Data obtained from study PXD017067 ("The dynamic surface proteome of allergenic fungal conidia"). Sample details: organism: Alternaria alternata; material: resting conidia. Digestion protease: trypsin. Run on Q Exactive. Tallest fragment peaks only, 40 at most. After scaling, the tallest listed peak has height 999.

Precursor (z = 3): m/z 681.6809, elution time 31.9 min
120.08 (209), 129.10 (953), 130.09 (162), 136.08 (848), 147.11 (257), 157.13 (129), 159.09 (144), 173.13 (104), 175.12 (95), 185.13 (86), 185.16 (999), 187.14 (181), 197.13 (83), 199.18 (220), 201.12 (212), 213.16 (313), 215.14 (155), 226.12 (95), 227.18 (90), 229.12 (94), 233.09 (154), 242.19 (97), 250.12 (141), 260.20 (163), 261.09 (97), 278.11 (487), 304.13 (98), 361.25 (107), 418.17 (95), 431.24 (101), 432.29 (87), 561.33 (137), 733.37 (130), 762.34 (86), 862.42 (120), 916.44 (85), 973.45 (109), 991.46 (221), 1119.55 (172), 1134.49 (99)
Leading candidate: IVYNYSALKEEGDEATLK (0.99)
PTMs: none
Chemical formula: C91H143N21O32
Measured neutral mass: 2042.021 Da
Residues the ladder does not order: I1-V2, Y3-L8, G12-D13
Fragment assignments:
  147.11 y1 +K
  260.20 y2 +L
  361.25 y3 +T
  432.29 y4 +A
  561.33 y5 +E
  733.37 y7 +GD
  862.42 y8 +E
  991.46 y9 +E
  1119.55 y10 +K
  213.16 b2 +IV
  129.10 y1-H2O
  130.09 y1-NH3
  242.19 y2-H2O
  973.45 y9-H2O
  185.16 a2
  157.13 int AL-CO
  185.13 int AL
  187.14 int TL-CO
  197.13 int TL-H2O
  215.14 int TL
  250.12 int YN-CO
  278.11 int YN
  136.08 imm Y